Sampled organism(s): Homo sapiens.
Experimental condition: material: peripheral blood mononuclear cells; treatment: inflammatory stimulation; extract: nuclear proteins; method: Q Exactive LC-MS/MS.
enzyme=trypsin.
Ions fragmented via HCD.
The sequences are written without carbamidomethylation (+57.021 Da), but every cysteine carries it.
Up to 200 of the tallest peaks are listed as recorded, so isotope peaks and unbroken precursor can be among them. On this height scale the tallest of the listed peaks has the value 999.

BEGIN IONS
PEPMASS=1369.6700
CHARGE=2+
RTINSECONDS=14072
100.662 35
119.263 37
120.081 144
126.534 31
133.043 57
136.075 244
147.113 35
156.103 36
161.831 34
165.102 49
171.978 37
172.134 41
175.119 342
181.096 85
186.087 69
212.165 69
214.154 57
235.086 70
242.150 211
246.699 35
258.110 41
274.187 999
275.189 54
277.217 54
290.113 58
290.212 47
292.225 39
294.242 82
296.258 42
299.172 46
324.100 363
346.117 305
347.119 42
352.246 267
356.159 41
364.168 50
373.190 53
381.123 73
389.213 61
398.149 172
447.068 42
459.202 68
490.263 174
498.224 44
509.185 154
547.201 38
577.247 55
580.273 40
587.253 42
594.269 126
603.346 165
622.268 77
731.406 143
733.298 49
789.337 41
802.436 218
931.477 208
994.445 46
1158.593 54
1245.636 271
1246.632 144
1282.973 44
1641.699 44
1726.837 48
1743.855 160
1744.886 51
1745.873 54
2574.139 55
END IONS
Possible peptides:
- YCGQLQMIQEQISNLEAQITDVR at M+1 - fairly confident, 85%
- something unlisted - doubtful, 15%
Modified residues: only the fixed ones
Calculated mass: 2736.3211 Da
Explained intensity: 71%
From protein: Keratin, type I cytoskeletal 9 (KRT9, P35527)
Location: 405-427
Observed mass: 2737.325 Da (M+1 peak)
Order not shown by the fragments: Y1-C2, Q6-I8, Q9-I12, N14-L15
Fragment ions: y1 175.119; y2 274.187; y3 389.213; y4 490.263; y5 603.346; y6 731.406; y7 802.436; y8 931.477; y10 1158.593; y11 1245.636; y15 1743.855; b2 324.100; b3 381.123; b4 509.185; b5 622.268; b8 994.445; y15-NH3 1726.837; b6-NH3 733.298; a5 594.269; int(GQ) 186.087; int(QL-CO) 214.154; int(QL) 242.150; int(QE) 258.110; int(GQL) 299.172; int(CGQ) 346.117; int(LQM) 373.190; int(CGQL) 459.202; imm C(cam) 133.043; imm Y 136.075; y2 13C 275.189; int(CGQ) 13C 347.119; y11 13C 1246.632